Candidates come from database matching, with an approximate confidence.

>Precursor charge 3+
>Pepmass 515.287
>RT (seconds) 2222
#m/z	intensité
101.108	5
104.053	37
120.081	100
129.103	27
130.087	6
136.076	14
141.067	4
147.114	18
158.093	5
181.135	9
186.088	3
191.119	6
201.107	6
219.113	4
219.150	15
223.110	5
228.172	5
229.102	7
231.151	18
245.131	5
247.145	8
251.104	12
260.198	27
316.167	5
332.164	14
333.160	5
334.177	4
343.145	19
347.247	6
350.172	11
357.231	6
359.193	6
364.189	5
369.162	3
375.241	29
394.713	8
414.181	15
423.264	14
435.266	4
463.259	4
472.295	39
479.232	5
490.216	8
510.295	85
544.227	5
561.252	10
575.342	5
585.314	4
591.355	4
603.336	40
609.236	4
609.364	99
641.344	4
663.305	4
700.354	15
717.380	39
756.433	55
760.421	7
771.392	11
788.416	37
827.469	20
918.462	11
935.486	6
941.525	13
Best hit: KVFPMNAFVSYLK [near certain]
PTMs: none | Formula: C75H114N16O17S | Intensity explained: 93% | Observed mass: 1542.839 Da
Identified fragments: 101.108 is a1 | 104.053 is M immonium | 120.081 is F immonium | 129.103 is y1-H2O | 130.087 is y1-NH3 | 136.076 is Y immonium | 147.114 is y1 | 158.093 is int NA-CO | 186.088 is int NA | 191.119 is int AF-CO | 201.107 is int PM-CO | 219.113 is int AF | 219.150 is int VF-CO | 223.110 is int SY-CO | 228.172 is b2 | 229.102 is int PM | 245.131 is int FP | 247.145 is int VF | 251.104 is int SY | 260.198 is y2 | 316.167 is int FVS-H2O | 332.164 is int VSY-H2O | 333.160 is int NAF | 334.177 is int FVS | 343.145 is int PMN | 347.247 is a3 | 350.172 is int VSY | 357.231 is b3-H2O | 359.193 is b6++ | 364.189 is int SYL | 375.241 is b3 | 394.713 is b7++ | 414.181 is int PMNA | 423.264 is y3 | 463.259 is int VSYL | 472.295 is b4 | 490.216 is int FPMN | 510.295 is y4 | 561.252 is int PMNAF | 575.342 is a5 | 585.314 is y10++ | 591.355 is y5-H2O | 603.336 is b5 | 609.364 is y5 | 700.354 is b6-NH3 | 717.380 is b6 | 756.433 is y6 | 760.421 is a7 | 771.392 is b7-NH3 | 788.416 is b7 | 827.469 is y7 | 918.462 is b8-NH3 | 935.486 is b8

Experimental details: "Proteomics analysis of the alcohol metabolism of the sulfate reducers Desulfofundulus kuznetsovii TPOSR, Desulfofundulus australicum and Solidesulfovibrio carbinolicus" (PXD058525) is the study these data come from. The sample: material: cells; genotype: wild type; treatment: electron donor: methanol; dose: 20 mM; medium: sulfate basal medium with cobalt and vitamin B12; time: mid-exponential phase. The enzyme used for digestion was trypsin. The instrument in this experiment was Orbitrap Exploris 480; ions were fragmented by HCD.